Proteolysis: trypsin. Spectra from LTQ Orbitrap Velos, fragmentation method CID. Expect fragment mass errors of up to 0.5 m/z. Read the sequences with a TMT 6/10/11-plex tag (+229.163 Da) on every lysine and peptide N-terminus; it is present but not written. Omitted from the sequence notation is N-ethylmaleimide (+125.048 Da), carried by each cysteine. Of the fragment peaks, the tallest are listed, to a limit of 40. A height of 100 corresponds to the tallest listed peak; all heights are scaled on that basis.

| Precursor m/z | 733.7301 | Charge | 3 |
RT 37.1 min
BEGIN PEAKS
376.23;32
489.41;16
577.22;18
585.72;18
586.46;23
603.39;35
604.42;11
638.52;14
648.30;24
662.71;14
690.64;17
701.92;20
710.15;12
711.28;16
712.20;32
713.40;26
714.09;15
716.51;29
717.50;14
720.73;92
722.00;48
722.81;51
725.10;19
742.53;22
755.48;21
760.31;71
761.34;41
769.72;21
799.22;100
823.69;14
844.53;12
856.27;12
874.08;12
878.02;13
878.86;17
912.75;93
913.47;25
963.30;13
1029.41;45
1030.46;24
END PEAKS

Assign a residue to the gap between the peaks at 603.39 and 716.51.
With a residue mass of 113.08, leucine or isoleucine (L/I) matches the gap of 113.12.

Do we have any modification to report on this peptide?
No reportable modification.

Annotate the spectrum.
y1 = 376.23 | y2 = 489.41 | y8²⁺ = 585.72 | y3 = 603.39 | y3 M+1 = 604.42 | y4 = 716.51 | y4 M+1 = 717.50 | y11²⁺ = 720.73 | b12²⁺ = 742.53 | b5 = 760.31 | b5 M+1 = 761.34 | b13²⁺ = 799.22 | y5 = 844.53 | y14²⁺ = 878.02 | b15²⁺ = 912.75 | b8 = 1029.41 | b8 M+1 = 1030.46

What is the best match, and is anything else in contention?
SQDEAPGDPTQQLNLK
Assignment confidence: very high

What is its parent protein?
Fermitin family homolog 3 (Fermt3, Q8K1B8), residues 386 to 401.